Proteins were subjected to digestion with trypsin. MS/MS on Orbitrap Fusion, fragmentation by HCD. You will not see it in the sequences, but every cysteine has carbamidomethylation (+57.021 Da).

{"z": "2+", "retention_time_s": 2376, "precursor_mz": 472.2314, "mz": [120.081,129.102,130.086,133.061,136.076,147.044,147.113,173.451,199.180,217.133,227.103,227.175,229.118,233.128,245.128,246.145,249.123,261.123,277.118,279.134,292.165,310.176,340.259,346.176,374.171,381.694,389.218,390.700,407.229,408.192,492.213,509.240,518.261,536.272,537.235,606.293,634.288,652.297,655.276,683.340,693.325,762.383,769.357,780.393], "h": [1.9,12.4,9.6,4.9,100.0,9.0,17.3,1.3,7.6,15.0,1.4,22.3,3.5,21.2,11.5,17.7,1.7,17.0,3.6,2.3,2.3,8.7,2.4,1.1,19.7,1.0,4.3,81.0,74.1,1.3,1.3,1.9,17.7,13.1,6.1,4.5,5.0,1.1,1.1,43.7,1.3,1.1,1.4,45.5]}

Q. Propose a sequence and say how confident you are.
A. YPFEPYK - very high

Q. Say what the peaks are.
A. 120.081 Imm-F; 129.102 y1-H2O+; 130.086 y1-NH3+; 136.076 Imm-Y; 147.113 y1+; 217.133 int. PF-CO; 227.103 int. EP; 233.128 a2+; 245.128 int. PF; 249.123 int. FE-CO; 261.123 b2+; 277.118 int. FE; 292.165 y2-H2O+; 310.176 y2+; 374.171 int. PFE; 381.694 y6-H2O++; 389.218 y3-H2O+; 390.700 y6++; 407.229 y3+; 408.192 b3+; 509.240 a4+; 518.261 y4-H2O+; 536.272 y4+; 537.235 b4+; 606.293 a5+; 634.288 b5+; 683.340 y5+; 762.383 y6-H2O+; 780.393 y6+